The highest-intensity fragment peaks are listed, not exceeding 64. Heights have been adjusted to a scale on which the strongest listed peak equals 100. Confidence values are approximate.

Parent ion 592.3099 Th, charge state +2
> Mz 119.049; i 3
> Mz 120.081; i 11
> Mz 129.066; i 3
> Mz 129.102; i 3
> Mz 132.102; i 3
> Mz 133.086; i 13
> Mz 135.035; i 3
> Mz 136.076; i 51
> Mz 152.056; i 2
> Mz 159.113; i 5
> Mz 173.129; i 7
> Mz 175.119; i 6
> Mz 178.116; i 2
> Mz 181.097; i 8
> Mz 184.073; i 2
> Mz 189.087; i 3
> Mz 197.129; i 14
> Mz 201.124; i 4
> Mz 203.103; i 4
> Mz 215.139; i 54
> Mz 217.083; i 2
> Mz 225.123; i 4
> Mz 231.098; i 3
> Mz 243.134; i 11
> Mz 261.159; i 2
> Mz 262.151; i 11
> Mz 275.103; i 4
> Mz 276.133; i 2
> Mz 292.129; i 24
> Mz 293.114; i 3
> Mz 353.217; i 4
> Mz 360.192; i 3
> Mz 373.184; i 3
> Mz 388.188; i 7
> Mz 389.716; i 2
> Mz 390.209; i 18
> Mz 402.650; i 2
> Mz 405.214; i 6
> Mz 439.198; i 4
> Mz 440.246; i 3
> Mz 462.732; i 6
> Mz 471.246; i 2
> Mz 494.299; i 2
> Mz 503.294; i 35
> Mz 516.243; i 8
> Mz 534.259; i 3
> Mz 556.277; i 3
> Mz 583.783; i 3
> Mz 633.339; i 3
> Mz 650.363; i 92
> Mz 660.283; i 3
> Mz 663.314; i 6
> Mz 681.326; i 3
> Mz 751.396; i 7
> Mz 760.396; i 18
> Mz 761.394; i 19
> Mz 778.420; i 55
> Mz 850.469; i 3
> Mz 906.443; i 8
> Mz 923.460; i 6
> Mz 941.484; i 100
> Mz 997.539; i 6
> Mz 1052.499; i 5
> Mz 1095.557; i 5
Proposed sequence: EIYQFLQSR - confident, 99%
Modified residues: none
Elemental formula: C54H82N14O16
Precursor mass error: +1.6 ppm
Explained intensity: 76%
Bond coverage: 7 of 8
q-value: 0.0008
Measured neutral mass: 1182.605 Da
Residues the ladder does not order: E1-I2
Labelled peaks: Imm-F (120.08); Imm-Y (136.08); y1 (175.12); a2 (215.14); b2-18 (225.12); b2 (243.13); int FL (261.16); y2 (262.15); int QF (276.13); int YQ (292.13); y3-17 (373.18); b3-18 (388.19); y6(2+) (389.72); y3 (390.21); int IYQ (405.21); int YQF (439.20); y7-17(2+) (462.73); y7(2+) (471.25); y4 (503.29); b4-18 (516.24); b4 (534.26); y5-17 (633.34); y5 (650.36); b5-18 (663.31); b5 (681.33); y6-17 (761.39); y6 (778.42); y7 (941.48)

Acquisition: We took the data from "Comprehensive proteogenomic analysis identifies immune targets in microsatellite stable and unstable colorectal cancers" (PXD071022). Sample organism: Homo sapiens. Sample conditions: material: primary tumor tissue (colon); clinical group: colorectal adenocarcinoma; extract: HLA class I peptides (W6/32 immunoprecipitation). The peptides went into the measurement without being digested by a protease. Spectra were acquired on Orbitrap Ascend.